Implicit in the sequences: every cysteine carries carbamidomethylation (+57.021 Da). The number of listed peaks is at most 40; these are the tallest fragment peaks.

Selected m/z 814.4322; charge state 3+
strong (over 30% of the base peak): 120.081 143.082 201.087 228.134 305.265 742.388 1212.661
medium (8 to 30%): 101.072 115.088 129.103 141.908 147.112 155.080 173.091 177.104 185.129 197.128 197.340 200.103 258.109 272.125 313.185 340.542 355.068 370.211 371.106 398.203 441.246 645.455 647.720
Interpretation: AAVQAIAEAEGFAPFLLHGVTGSGK - 90%
Theoretical neutral mass: 2440.2751 Da
Mass error: -0.1 ppm
Explained intensity: 51%
Cleavages seen: 6 of 24
Protein: Replication restart protein PriA (priA, Q0K5N2)
Position in protein: 238-262
Taxon: Cupriavidus necator
Observed mass: 2440.275 Da
Order not shown by the fragments: V3-Q4, I6-A13, P14-L17, H18-G24
Peak identities:
101.072: imm(Q)
115.088: a2
120.081: imm(F)
129.103: y1-H2O
143.082: b2
147.112: y1
258.109: int(AEG)
272.125: int(AEA)
370.211: b4
441.246: b5
742.388: y8
1212.661: y12

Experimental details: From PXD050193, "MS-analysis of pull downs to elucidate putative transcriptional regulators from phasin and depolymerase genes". The sample originates from Cupriavidus necator H16. Sample details: strain: Re2058/pCB113 (derived from H16); material: promoter pull-down eluate from crude protein extract; medium: mineral salts medium with canola oil and urea; treatment: promoter DNA pull-down. The enzyme used for digestion was trypsin. These spectra were measured on Q Exactive HF. Fragment m/z values are singly charged equivalents where a charge could be assigned, and as recorded otherwise.